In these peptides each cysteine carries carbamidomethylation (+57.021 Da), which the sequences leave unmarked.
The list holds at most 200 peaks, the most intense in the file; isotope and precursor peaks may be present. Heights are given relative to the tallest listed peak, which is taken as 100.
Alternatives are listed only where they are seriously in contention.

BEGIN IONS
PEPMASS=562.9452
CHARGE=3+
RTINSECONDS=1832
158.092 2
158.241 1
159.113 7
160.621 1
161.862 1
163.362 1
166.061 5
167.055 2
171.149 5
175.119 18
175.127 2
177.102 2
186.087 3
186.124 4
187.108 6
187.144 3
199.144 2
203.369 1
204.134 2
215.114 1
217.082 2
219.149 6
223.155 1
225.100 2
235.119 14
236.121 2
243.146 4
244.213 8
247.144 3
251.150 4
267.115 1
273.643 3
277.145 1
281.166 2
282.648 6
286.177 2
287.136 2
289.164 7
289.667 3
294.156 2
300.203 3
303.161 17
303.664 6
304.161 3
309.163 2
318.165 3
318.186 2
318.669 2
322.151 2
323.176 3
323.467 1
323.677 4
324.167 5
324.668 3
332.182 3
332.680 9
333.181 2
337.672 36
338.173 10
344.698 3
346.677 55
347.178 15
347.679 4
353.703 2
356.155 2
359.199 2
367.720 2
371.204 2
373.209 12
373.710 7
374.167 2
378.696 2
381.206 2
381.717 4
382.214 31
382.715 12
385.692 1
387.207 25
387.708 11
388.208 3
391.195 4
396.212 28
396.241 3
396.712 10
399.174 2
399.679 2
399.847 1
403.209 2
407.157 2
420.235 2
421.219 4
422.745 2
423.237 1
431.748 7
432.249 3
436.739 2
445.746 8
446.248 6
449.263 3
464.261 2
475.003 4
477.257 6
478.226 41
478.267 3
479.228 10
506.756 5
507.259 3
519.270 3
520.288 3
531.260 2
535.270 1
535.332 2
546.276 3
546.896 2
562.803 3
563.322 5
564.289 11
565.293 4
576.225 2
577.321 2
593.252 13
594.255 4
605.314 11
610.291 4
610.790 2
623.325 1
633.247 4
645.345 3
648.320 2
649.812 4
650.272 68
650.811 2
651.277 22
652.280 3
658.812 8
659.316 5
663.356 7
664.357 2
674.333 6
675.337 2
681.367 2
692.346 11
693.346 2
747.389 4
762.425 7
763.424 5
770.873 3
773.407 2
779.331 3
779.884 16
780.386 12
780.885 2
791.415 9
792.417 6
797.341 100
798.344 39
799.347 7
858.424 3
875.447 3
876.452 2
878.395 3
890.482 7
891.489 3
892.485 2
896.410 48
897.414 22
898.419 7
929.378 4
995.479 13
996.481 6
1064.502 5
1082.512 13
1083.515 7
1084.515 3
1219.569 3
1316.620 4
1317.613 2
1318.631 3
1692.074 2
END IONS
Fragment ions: 175.12 = y_1 +R, 391.20 = y_3 +SE, 478.23 = y_4 +S, 593.25 = y_5 +D, 650.27 = y_6 +G, 797.34 = y_7 +F, 399.17 = y_7++, 896.41 = y_8 +V, 995.48 = y_9 +V, 1082.51 = y_10 +S, 1219.57 = y_11 +H, 610.29 = y_11++, 1316.62 = y_12 +P, 658.81 = y_12++, 779.88 = y_15++ +GGK, 186.09 = b_3 +GAG, 371.20 = b_5 +GK, 605.31 = b_7 +PH, 303.16 = b_7++, 692.35 = b_8 +S, 346.68 = b_8++, 791.42 = b_9 +V, 396.21 = b_9++, 890.48 = b_10 +V, 445.75 = b_10++, 287.14 = y_2-NH3, 374.17 = y_3-NH3, 576.23 = y_5-NH3, 633.25 = y_6-NH3, 779.33 = y_7-H2O, 878.40 = y_8-H2O, 1064.50 = y_10-H2O, 649.81 = y_12-H2O++, 770.87 = y_15-H2O++, 225.10 = b_4-H2O, 177.10 = b_5-H2O++, 294.16 = b_7-H2O++, 674.33 = b_8-H2O, 337.67 = b_8-H2O++, 773.41 = b_9-H2O, 387.21 = b_9-H2O++, 436.74 = b_10-H2O++, 158.09 = a_3, 577.32 = a_7, 763.42 = a_9, 159.11 = int SV-CO, 171.15 = int VV-CO, 186.12 = int GK, 187.11 = int SV, 199.14 = int VV, 217.08 = int SE, 219.15 = int VF-CO, 235.12 = int PH, 243.15 = int GGK, 247.14 = int VF, 286.18 = int SVV, 322.15 = int PHS, 324.17 = int HSV, 407.16 = int FGDS, 420.24 = int GKPH, 421.22 = int PHSV, 423.24 = int HSVV, 520.29 = int PHSVV, 236.12 = int PH isotope, 303.66 = b_7++ isotope, 338.17 = b_8-H2O++ isotope, 347.18 = b_8++ isotope, 347.68 = b_8++ 2nd isotope, 387.71 = b_9-H2O++ isotope, 388.21 = b_9-H2O++ 2nd isotope, 396.71 = b_9++ isotope, 399.68 = y_7++ isotope, 446.25 = b_10++ isotope, 479.23 = y_4 isotope, 594.26 = y_5 isotope, 610.79 = y_11++ isotope, 651.28 = y_6 isotope, 652.28 = y_6 2nd isotope, 659.32 = y_12++ isotope, 675.34 = b_8-H2O isotope, 693.35 = b_8 isotope, 780.39 = y_15++ isotope, 780.89 = y_15++ 2nd isotope, 792.42 = b_9 isotope, 798.34 = y_7 isotope, 799.35 = y_7 2nd isotope, 891.49 = b_10 isotope, 892.49 = b_10 2nd isotope, 897.41 = y_8 isotope, 898.42 = y_8 2nd isotope, 996.48 = y_9 isotope, 1083.52 = y_10 isotope, 1084.52 = y_10 2nd isotope, 1317.61 = y_12 isotope
Proposed peptides:
#1 GAGGKPHSVVFGDSSER [0.99]
Modifications: none
Chemical formula: C71H111N23O25
Theoretical neutral mass: 1685.8121 Da
Backbone bonds with an ion: 13 of 16
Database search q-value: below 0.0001

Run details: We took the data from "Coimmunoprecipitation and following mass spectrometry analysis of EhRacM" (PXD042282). The material is from Entamoeba histolytica HM-1:IMSS. For digestion, trypsin was used. Measured on Orbitrap Fusion Lumos.